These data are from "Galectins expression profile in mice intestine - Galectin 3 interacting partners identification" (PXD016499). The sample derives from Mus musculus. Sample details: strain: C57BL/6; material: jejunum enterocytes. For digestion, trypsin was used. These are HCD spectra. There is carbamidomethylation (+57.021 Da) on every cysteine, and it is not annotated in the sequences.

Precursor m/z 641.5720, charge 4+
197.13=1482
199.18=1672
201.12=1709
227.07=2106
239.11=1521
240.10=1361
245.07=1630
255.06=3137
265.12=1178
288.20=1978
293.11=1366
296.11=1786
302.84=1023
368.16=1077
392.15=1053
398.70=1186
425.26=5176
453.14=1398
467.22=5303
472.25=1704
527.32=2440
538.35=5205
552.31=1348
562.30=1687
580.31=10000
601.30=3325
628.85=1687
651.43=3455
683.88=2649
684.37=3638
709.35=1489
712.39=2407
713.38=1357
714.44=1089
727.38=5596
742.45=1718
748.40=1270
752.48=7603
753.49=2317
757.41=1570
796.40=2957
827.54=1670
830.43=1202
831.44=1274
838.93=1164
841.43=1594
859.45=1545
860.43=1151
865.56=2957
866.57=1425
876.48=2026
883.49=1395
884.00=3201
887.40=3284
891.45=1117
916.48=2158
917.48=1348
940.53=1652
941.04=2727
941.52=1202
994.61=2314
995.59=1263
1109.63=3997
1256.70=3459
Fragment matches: 288.20 -> y2+, 425.26 -> y3+, 538.35 -> y4+, 651.43 -> y5+, 752.48 -> y6+, 865.56 -> y7+, 994.61 -> y8+, 1109.63 -> y9+, 1256.70 -> y10+, 628.85 -> y10++, 757.41 -> y12++, 239.11 -> b2+, 368.16 -> b3+, 467.22 -> b4+, 580.31 -> b5+, 727.38 -> b6+, 887.40 -> b7+, 683.88 -> y11-H2O++, 684.37 -> y11-NH3++, 748.40 -> y12-H2O++, 562.30 -> b5-H2O+, 552.31 -> a5+, 227.07 -> int. DE-H2O, 245.07 -> int. DE, 265.12 -> int. YE-CO, 293.11 -> int. YE, 392.15 -> int. FDE, 453.14 -> int. CYE
Putative peptide: HTEVLFCYEQFDELTLLHLR
Certainty: secure
Modified residues: only the fixed ones
Formula: C117H175N29O34S
Error: +0.5 ppm
Bond coverage: 16 of 19
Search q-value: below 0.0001
Protein's organism: Mus musculus
Measured neutral mass: 2562.259 Da
Order not shown by the fragments: H1-T2, E9-Q10, L19-R20